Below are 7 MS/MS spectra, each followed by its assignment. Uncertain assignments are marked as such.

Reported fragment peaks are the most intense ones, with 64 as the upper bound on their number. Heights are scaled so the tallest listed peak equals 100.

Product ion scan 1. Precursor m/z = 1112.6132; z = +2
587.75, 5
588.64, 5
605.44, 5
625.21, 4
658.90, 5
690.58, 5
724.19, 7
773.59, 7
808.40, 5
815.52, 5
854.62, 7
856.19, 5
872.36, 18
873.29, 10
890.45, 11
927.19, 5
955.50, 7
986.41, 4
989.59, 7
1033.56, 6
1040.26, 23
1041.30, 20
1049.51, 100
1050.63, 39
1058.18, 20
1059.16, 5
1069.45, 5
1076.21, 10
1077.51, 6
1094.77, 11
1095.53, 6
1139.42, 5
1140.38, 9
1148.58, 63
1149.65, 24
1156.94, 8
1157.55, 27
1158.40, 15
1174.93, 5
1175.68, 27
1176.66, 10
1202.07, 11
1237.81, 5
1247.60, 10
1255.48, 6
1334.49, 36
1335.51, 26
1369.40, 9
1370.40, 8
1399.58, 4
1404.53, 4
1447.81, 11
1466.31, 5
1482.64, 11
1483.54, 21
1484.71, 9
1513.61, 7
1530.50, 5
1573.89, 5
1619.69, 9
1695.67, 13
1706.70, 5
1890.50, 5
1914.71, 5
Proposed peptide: QYVDVATLSVVPQLTGGSVYK, 0.90
Peaks accounted for:
587.75, 5 = ?
588.64, 5 = ?
605.44, 5 = ?
625.21, 4 = ?
658.90, 5 = y13-H2O^2+
690.58, 5 = ?
724.19, 7 = ?
773.59, 7 = ?
808.40, 5 = ?
815.52, 5 = ?
854.62, 7 = ?
856.19, 5 = ?
872.36, 18 = b8-H2O
873.29, 10 = b8-H2O 13C
890.45, 11 = b8
927.19, 5 = ?
955.50, 7 = ?
986.41, 4 = ?
989.59, 7 = ?
1033.56, 6 = ?
1040.26, 23 = ?
1041.30, 20 = ?
1049.51, 100 = y10
1050.63, 39 = y10 13C
1058.18, 20 = ?
1059.16, 5 = ?
1069.45, 5 = ?
1076.21, 10 = ?
1077.51, 6 = ?
1094.77, 11 = ?
1095.53, 6 = ?
1139.42, 5 = ?
1140.38, 9 = ?
1148.58, 63 = y11
1149.65, 24 = y11 13C
1156.94, 8 = ?
1157.55, 27 = b11-H2O
1158.40, 15 = b11-H2O 13C
1174.93, 5 = ?
1175.68, 27 = b11
1176.66, 10 = b11 13C
1202.07, 11 = ?
1237.81, 5 = ?
1247.60, 10 = y12
1255.48, 6 = ?
1334.49, 36 = y13
1335.51, 26 = y13 13C
1369.40, 9 = ?
1370.40, 8 = ?
1399.58, 4 = ?
1404.53, 4 = ?
1447.81, 11 = y14
1466.31, 5 = ?
1482.64, 11 = ?
1483.54, 21 = ?
1484.71, 9 = ?
1513.61, 7 = ?
1530.50, 5 = ?
1573.89, 5 = ?
1619.69, 9 = y16
1695.67, 13 = ?
1706.70, 5 = ?
1890.50, 5 = ?
1914.71, 5 = ?

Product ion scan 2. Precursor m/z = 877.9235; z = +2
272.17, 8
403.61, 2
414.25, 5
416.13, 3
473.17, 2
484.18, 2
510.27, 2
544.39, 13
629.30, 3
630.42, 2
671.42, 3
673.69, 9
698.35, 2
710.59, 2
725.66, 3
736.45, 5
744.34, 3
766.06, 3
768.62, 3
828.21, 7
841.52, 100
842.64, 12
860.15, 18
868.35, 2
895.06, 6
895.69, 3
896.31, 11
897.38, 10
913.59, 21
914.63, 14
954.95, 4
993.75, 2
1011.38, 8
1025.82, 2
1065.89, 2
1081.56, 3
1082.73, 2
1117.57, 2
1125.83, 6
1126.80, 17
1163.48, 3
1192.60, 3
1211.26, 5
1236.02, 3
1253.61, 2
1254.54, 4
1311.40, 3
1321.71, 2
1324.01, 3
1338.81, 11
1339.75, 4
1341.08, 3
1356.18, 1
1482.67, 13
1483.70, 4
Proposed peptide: GEQVSQN(+0.98)GLPAEQGSPR, 0.70; or GEQVSQNGLPAEQGSPR picked at isotope +1, 0.15
Peaks accounted for for the first candidate:
272.17, 8 = y2
403.61, 2 = ?
414.25, 5 = b4
416.13, 3 = y4
473.17, 2 = ?
484.18, 2 = b5-NH3
510.27, 2 = ?
544.39, 13 = y5
629.30, 3 = b6
630.42, 2 = ?
671.42, 3 = y13^2+
673.69, 9 = y6
698.35, 2 = ?
710.59, 2 = ?
725.66, 3 = ?
736.45, 5 = ?
744.34, 3 = ?
766.06, 3 = ?
768.62, 3 = ?
828.21, 7 = ?
841.52, 100 = y8
842.64, 12 = y8 13C
860.15, 18 = ?
868.35, 2 = ?
895.06, 6 = ?
895.69, 3 = ?
896.31, 11 = b9-H2O
897.38, 10 = ?
913.59, 21 = ?
914.63, 14 = ?
954.95, 4 = ?
993.75, 2 = ?
1011.38, 8 = ?
1025.82, 2 = ?
1065.89, 2 = ?
1081.56, 3 = ?
1082.73, 2 = ?
1117.57, 2 = ?
1125.83, 6 = ?
1126.80, 17 = y11
1163.48, 3 = ?
1192.60, 3 = ?
1211.26, 5 = ?
1236.02, 3 = ?
1253.61, 2 = ?
1254.54, 4 = y12
1311.40, 3 = ?
1321.71, 2 = b13-H2O
1324.01, 3 = ?
1338.81, 11 = ?
1339.75, 4 = ?
1341.08, 3 = ?
1356.18, 1 = ?
1482.67, 13 = ?
1483.70, 4 = ?

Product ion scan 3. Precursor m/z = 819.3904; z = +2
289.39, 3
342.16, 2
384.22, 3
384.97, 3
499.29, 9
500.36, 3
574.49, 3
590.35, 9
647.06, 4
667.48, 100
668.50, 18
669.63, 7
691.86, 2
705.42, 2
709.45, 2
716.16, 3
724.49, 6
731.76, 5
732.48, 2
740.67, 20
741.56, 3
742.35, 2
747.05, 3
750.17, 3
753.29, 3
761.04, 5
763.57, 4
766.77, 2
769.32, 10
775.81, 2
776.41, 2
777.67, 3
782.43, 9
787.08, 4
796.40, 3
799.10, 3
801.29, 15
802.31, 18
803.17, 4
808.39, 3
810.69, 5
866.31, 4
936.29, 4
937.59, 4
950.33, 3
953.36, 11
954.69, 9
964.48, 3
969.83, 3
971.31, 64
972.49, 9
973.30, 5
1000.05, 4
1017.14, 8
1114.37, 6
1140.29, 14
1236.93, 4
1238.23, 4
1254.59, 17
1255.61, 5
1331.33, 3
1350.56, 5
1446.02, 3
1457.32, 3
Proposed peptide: TGPQN(+0.98)GWNDPPALNR, 0.95
Peaks accounted for:
289.39, 3 = ?
342.16, 2 = ?
384.22, 3 = ?
384.97, 3 = ?
499.29, 9 = b5
500.36, 3 = b5 13C
574.49, 3 = ?
590.35, 9 = ?
647.06, 4 = ?
667.48, 100 = y6
668.50, 18 = y6 13C
669.63, 7 = ?
691.86, 2 = y12^2+
705.42, 2 = ?
709.45, 2 = ?
716.16, 3 = ?
724.49, 6 = ?
731.76, 5 = ?
732.48, 2 = ?
740.67, 20 = y13^2+
741.56, 3 = ?
742.35, 2 = ?
747.05, 3 = ?
750.17, 3 = ?
753.29, 3 = ?
761.04, 5 = ?
763.57, 4 = ?
766.77, 2 = ?
769.32, 10 = y14^2+
775.81, 2 = ?
776.41, 2 = ?
777.67, 3 = ?
782.43, 9 = y7
787.08, 4 = ?
796.40, 3 = ?
799.10, 3 = ?
801.29, 15 = ?
802.31, 18 = ?
803.17, 4 = ?
808.39, 3 = ?
810.69, 5 = ?
866.31, 4 = ?
936.29, 4 = ?
937.59, 4 = ?
950.33, 3 = ?
953.36, 11 = b9-H2O
954.69, 9 = ?
964.48, 3 = ?
969.83, 3 = ?
971.31, 64 = b9
972.49, 9 = b9 13C
973.30, 5 = ?
1000.05, 4 = ?
1017.14, 8 = ?
1114.37, 6 = ?
1140.29, 14 = ?
1236.93, 4 = ?
1238.23, 4 = ?
1254.59, 17 = y11
1255.61, 5 = y11 13C
1331.33, 3 = ?
1350.56, 5 = ?
1446.02, 3 = ?
1457.32, 3 = ?

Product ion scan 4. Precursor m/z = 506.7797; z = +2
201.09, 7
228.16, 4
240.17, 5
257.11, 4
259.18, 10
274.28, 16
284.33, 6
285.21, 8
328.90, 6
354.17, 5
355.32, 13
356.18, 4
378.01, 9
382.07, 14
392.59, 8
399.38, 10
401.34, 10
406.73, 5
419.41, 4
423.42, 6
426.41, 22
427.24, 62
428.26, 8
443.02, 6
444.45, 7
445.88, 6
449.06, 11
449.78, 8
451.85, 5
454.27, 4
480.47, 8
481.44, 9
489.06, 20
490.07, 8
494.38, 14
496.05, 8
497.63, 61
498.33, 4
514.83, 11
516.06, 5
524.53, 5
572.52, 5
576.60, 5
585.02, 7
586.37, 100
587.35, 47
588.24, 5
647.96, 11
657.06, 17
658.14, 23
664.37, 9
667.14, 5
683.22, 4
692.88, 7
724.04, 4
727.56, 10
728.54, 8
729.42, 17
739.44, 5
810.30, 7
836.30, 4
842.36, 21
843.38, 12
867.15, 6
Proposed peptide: VAGGAAPSKPAS, 0.99
Peaks accounted for:
201.09, 7 = ?
228.16, 4 = b3
240.17, 5 = ?
257.11, 4 = ?
259.18, 10 = ?
274.28, 16 = y3
284.33, 6 = ?
285.21, 8 = b4
328.90, 6 = ?
354.17, 5 = ?
355.32, 13 = ?
356.18, 4 = ?
378.01, 9 = ?
382.07, 14 = ?
392.59, 8 = ?
399.38, 10 = ?
401.34, 10 = ?
406.73, 5 = ?
419.41, 4 = ?
423.42, 6 = ?
426.41, 22 = ?
427.24, 62 = b6
428.26, 8 = b6 13C
443.02, 6 = ?
444.45, 7 = ?
445.88, 6 = ?
449.06, 11 = ?
449.78, 8 = ?
451.85, 5 = ?
454.27, 4 = ?
480.47, 8 = ?
481.44, 9 = ?
489.06, 20 = y5
490.07, 8 = y5 13C
494.38, 14 = ?
496.05, 8 = ?
497.63, 61 = p-H2O^2+
498.33, 4 = ?
514.83, 11 = ?
516.06, 5 = ?
524.53, 5 = ?
572.52, 5 = ?
576.60, 5 = ?
585.02, 7 = ?
586.37, 100 = y6
587.35, 47 = y6 13C
588.24, 5 = ?
647.96, 11 = ?
657.06, 17 = ?
658.14, 23 = ?
664.37, 9 = ?
667.14, 5 = ?
683.22, 4 = ?
692.88, 7 = ?
724.04, 4 = ?
727.56, 10 = ?
728.54, 8 = ?
729.42, 17 = ?
739.44, 5 = b9
810.30, 7 = ?
836.30, 4 = b10
842.36, 21 = y10
843.38, 12 = y10 13C
867.15, 6 = ?

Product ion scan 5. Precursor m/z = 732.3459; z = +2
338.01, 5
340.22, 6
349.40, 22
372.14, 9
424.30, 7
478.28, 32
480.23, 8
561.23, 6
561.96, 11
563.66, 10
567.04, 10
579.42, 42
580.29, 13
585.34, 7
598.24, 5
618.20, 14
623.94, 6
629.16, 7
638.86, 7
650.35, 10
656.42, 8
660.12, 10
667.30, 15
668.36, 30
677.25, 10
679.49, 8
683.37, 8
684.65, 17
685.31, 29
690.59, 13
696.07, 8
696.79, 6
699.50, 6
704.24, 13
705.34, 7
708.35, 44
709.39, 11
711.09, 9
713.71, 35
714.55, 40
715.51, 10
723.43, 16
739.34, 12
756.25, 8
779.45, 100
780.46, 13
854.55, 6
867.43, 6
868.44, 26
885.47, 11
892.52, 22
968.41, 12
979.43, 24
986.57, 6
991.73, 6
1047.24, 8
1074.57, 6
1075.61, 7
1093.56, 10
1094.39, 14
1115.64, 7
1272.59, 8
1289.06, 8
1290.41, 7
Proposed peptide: AGLENSLAETEC[+71.0371]R, 0.90
Peaks accounted for:
338.01, 5 = ?
340.22, 6 = ?
349.40, 22 = y2
372.14, 9 = ?
424.30, 7 = ?
478.28, 32 = y3
480.23, 8 = ?
561.23, 6 = y4-H2O
561.96, 11 = ?
563.66, 10 = ?
567.04, 10 = ?
579.42, 42 = y4
580.29, 13 = y4 13C
585.34, 7 = ?
598.24, 5 = ?
618.20, 14 = ?
623.94, 6 = ?
629.16, 7 = ?
638.86, 7 = ?
650.35, 10 = ?
656.42, 8 = ?
660.12, 10 = ?
667.30, 15 = b7-H2O
668.36, 30 = y11^2+ or b7-NH3
677.25, 10 = ?
679.49, 8 = ?
683.37, 8 = ?
684.65, 17 = ?
685.31, 29 = b7
690.59, 13 = ?
696.07, 8 = ?
696.79, 6 = y12^2+
699.50, 6 = ?
704.24, 13 = ?
705.34, 7 = ?
708.35, 44 = y5
709.39, 11 = y5 13C
711.09, 9 = ?
713.71, 35 = ?
714.55, 40 = ?
715.51, 10 = ?
723.43, 16 = p-H2O^2+
739.34, 12 = b8-NH3
756.25, 8 = ?
779.45, 100 = y6
780.46, 13 = y6 13C
854.55, 6 = ?
867.43, 6 = b9-H2O
868.44, 26 = b9-NH3
885.47, 11 = b9
892.52, 22 = y7
968.41, 12 = b10-H2O
979.43, 24 = y8
986.57, 6 = b10
991.73, 6 = ?
1047.24, 8 = ?
1074.57, 6 = ?
1075.61, 7 = y9-H2O
1093.56, 10 = y9
1094.39, 14 = ?
1115.64, 7 = b11
1272.59, 8 = b12-NH3
1289.06, 8 = ?
1290.41, 7 = ?

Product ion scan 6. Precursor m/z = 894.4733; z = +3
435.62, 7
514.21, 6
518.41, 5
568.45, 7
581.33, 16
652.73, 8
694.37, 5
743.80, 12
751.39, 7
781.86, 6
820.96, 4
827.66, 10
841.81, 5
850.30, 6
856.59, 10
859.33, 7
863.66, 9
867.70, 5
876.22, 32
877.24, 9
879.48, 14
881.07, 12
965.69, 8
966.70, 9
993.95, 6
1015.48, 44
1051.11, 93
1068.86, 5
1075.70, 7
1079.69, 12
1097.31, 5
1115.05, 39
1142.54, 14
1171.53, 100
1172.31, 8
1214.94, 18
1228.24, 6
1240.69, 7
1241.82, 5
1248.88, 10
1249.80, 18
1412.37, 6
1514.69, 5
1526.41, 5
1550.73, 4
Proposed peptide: EGEEADAPGVIPGIVGAVVVAVAGAISSF, 0.60
Peaks accounted for:
435.62, 7 = ?
514.21, 6 = ?
518.41, 5 = ?
568.45, 7 = ?
581.33, 16 = y6
652.73, 8 = y7
694.37, 5 = ?
743.80, 12 = ?
751.39, 7 = y8
781.86, 6 = ?
820.96, 4 = ?
827.66, 10 = ?
841.81, 5 = ?
850.30, 6 = ?
856.59, 10 = b9
859.33, 7 = ?
863.66, 9 = ?
867.70, 5 = ?
876.22, 32 = ?
877.24, 9 = ?
879.48, 14 = ?
881.07, 12 = b19^2+
965.69, 8 = ?
966.70, 9 = ?
993.95, 6 = ?
1015.48, 44 = b22^2+
1051.11, 93 = b23^2+
1068.86, 5 = ?
1075.70, 7 = ?
1079.69, 12 = b24^2+
1097.31, 5 = ?
1115.05, 39 = b25^2+
1142.54, 14 = ?
1171.53, 100 = b26^2+
1172.31, 8 = ?
1214.94, 18 = ?
1228.24, 6 = ?
1240.69, 7 = ?
1241.82, 5 = ?
1248.88, 10 = ?
1249.80, 18 = b28-H2O^2+
1412.37, 6 = ?
1514.69, 5 = ?
1526.41, 5 = ?
1550.73, 4 = ?

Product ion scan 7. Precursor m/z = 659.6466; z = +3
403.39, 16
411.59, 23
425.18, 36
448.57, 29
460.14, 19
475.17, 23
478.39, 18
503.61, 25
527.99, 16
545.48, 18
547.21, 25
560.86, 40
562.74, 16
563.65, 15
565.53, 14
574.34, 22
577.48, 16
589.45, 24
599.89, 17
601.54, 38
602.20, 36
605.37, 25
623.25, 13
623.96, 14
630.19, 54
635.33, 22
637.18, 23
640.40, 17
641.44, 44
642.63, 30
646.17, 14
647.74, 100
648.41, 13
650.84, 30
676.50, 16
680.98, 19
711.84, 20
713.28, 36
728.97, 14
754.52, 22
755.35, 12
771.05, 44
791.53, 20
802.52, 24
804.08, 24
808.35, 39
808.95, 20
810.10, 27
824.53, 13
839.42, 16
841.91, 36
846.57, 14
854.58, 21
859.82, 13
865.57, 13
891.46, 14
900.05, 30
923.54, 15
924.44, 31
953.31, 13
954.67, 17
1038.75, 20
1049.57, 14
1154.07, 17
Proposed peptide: unassigned

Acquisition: In terms of species, the sample is from Homo sapiens. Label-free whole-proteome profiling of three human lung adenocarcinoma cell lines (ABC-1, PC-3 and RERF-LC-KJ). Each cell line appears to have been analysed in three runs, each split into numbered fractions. Protease used: trypsin. Instrument used: LTQ Orbitrap. Fragmentation used: CID. Expect fragment mass errors of up to 0.5 m/z.